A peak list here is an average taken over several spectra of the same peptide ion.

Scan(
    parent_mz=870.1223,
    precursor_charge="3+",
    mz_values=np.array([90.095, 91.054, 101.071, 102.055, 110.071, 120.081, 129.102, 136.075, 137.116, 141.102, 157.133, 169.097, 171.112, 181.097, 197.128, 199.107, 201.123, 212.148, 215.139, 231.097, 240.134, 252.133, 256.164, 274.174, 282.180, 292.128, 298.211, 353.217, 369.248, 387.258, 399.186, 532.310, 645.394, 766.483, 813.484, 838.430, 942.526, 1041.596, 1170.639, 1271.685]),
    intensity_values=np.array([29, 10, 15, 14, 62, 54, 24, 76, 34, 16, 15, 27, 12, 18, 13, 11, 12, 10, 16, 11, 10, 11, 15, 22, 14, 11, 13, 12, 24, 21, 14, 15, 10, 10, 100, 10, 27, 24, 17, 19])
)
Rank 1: HK[Label:13C(6)15N(2)]IPTAEYQNFTEVEPALAYLR[Label:13C(6)15N(4)]
Reliability: 90%
Not ruled out: none close
Molecular formula: C107[13C]12H180N24[15N]6O35; Intensity explained: 77%; From protein: Phosphoribosylamine--glycine ligase (purD, P15640); Protein positions: 115-136; Species: Escherichia coli
Ions assigned:
101.071: Imm-Q
102.055: Imm-E
110.071: Imm-H
120.081: Imm-F
136.075: Imm-Y
141.102: int(PA-CO)
169.097: int(PA)
171.112: int(PT-CO)
181.097: int(PT-H2O)
199.107: int(PT)
231.097: int(TE)
256.164: b2-H2O
274.174: b2
282.180: int(PAL)
292.128: int(YQ)
298.211: y2
353.217: int(PALA)
369.248: b3-H2O
387.258: b3
399.186: int(PTAE)
532.310: y4
645.394: y5
813.484: y7
942.526: y8
1041.596: y9
1170.639: y10
1271.685: y11

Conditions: In terms of species, the sample is from Escherichia coli. The technique used to fragment the peptides was HCD.